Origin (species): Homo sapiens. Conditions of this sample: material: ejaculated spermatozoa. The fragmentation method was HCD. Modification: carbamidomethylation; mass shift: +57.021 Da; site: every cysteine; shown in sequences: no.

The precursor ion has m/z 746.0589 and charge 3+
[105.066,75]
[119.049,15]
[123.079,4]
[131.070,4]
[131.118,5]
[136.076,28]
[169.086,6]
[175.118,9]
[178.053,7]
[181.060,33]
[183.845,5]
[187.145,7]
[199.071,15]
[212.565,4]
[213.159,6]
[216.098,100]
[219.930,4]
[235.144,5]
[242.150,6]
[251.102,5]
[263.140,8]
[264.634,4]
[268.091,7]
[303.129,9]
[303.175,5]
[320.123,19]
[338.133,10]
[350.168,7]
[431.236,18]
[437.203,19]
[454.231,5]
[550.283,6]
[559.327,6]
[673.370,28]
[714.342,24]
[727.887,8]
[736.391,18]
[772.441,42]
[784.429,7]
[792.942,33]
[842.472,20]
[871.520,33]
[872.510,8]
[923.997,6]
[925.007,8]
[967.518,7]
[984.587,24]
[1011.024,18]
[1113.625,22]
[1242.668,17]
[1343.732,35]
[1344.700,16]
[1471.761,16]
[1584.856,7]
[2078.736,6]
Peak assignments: {"175.118": "y1", "303.175": "y2", "431.236": "y3", "559.327": "y4", "673.370": "y5", "772.441": "y6", "871.520": "y7", "984.587": "y8", "1113.625": "y9", "1242.668": "y10", "1343.732": "y11", "1471.761": "y12", "736.391": "y12(2+)", "1584.856": "y13", "792.942": "y13(2+)", "842.472": "y14(2+)", "923.997": "y15(2+)", "967.518": "y16(2+)", "1011.024": "y17(2+)", "216.098": "b2", "303.129": "b3", "727.887": "y12-17(2+)", "784.429": "y13-17(2+)", "199.071": "b2-17", "213.159": "internal VL", "235.144": "internal YV-28", "242.150": "internal LQ", "251.102": "internal SY", "263.140": "internal YV", "320.123": "internal SSY-18", "338.133": "internal SSY", "350.168": "internal SYV", "437.203": "internal SSYV", "136.076": "immonium Y"}
Possible sequences: {"SQSSYVLQTEELVVNKQQR": "confident"}
Monoisotopic mass: 2235.1495 Da; Explained intensity: 71%; Source protein: Semenogelin-2 (SEMG2, Q02383); Position in protein: 190-208; Species: Homo sapiens; Measured neutral mass: 2235.155 Da; Order not shown by the fragments: S1-Q2